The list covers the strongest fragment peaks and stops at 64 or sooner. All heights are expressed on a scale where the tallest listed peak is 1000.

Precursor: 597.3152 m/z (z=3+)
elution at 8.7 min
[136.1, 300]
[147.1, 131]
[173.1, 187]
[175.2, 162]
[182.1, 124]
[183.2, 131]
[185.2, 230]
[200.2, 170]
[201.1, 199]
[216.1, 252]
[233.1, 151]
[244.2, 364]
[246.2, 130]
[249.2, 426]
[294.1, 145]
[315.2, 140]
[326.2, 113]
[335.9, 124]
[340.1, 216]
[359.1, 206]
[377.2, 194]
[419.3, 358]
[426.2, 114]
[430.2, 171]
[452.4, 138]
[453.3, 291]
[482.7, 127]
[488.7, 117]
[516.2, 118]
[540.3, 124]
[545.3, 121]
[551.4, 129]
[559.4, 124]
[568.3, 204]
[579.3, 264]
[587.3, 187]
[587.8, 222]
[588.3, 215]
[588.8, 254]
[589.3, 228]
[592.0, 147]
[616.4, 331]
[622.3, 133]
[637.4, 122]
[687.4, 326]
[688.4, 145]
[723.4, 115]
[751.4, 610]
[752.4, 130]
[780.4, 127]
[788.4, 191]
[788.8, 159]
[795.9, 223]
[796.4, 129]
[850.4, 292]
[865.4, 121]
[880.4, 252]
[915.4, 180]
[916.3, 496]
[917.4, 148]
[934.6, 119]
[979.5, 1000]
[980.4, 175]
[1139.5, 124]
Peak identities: 136.1 imm. Y | 147.1 y1 | 182.1 b2-H2O | 183.2 b2-NH3 | 200.2 b2 | 326.2 b6(2+) | 359.1 y3-H2O | 377.2 y3 | 540.3 y4 | 637.4 y5 | 751.4 y7 | 752.4 y7 iso1 | 795.9 y15(2+) | 865.4 y8 | 979.5 y10 | 980.4 y10 iso1 | 1139.5 y11
Top candidate: AKKPLLC[Carbamidomethyl]GGNGGPYTEK (0.99)
Elemental formula: C78H128N22O24S | Precursor mass error: +2.5 ppm | Cleavages seen: 9 of 16 | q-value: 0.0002 | Source protein: 3-hydroxypropionate--CoA ligase [ADP-forming] (Nmar_1309, A9A2G6) | Location: 654-670 | Taxon: Nitrosopumilus maritimus | Residues whose order the peaks leave open: A1-K2, K3-L6, T15-E16

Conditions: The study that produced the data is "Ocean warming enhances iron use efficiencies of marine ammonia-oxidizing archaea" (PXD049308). Species: Nitrosopumilus maritimus SCM1. Experimental condition: strain: SCM1; material: whole cells; medium: trace metal clean medium with 1 mM ammonia. Cleavage enzyme: trypsin. Data were collected on Orbitrap Fusion. MS2 resolution: low (0.5 m/z tolerance).